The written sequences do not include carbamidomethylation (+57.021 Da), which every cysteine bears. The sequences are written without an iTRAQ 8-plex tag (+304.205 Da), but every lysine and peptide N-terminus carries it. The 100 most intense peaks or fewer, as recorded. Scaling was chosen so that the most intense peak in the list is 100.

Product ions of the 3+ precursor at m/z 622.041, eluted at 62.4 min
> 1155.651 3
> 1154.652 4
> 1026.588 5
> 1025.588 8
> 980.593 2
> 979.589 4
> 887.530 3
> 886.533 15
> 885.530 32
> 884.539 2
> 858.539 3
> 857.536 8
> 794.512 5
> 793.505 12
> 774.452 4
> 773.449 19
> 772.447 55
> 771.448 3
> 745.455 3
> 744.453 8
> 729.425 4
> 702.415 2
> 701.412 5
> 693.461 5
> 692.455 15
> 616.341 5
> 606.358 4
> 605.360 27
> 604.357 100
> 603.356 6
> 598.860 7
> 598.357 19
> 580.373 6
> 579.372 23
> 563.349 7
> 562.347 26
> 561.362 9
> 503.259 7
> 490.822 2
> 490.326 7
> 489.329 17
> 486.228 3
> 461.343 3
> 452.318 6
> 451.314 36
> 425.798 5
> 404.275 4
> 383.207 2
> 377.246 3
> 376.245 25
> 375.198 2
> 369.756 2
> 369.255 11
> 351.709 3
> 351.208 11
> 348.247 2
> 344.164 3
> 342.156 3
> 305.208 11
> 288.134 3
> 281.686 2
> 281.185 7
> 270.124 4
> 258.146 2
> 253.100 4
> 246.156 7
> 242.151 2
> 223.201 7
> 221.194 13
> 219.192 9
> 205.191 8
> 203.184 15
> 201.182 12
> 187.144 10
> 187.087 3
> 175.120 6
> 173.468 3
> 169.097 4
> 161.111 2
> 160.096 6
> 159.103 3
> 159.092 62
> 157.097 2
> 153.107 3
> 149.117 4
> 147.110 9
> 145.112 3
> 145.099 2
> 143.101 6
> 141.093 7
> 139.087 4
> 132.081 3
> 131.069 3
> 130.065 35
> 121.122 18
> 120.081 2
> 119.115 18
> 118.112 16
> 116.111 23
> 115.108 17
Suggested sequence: ALDPALWTIQK
Confidence: almost certain, 99%
Calculated mass: 1863.1079 Da
Cleavages seen: 10 of 10
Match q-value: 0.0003
Observed mass: 1863.101 Da
Stretches of unproven order: none
Peak labels:
451.314: y1
579.372: y2
692.455: y3
793.505: y4
979.589: y5
376.245: b1
489.329: b2
604.357: b3
701.412: b4
772.447: b5
885.530: b6
561.362: y2-H2O
562.347: y2-NH3
1154.652: b8-H2O
348.247: a1
461.343: a2
744.453: a5
857.536: a6
169.097: PA internal
242.151: IQ internal
270.124: WT-H2O internal
288.134: WT internal
159.092: imm(W)
305.208: whole tag
115.108: reporter
116.111: reporter
118.112: reporter
119.115: reporter
121.122: reporter
160.096: imm(W) isotope
377.246: b1 isotope
452.318: y1 isotope
563.349: y2-NH3 isotope
580.373: y2 isotope
605.360: b3 isotope
606.358: b3 2nd isotope
693.461: y3 isotope
702.415: b4 isotope
745.455: a5 isotope
773.449: b5 isotope
774.452: b5 2nd isotope
794.512: y4 isotope
858.539: a6 isotope
886.533: b6 isotope
887.530: b6 2nd isotope
980.593: y5 isotope
1155.651: b8-H2O isotope

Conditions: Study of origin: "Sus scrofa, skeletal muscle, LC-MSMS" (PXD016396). Sample: Sus scrofa domesticus. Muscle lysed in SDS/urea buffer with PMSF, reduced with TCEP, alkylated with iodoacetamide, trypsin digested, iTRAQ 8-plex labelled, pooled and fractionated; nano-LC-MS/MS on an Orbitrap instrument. The digesting enzyme was trypsin. Mass spectrometer: Orbitrap Fusion. Fragmentation method: HCD.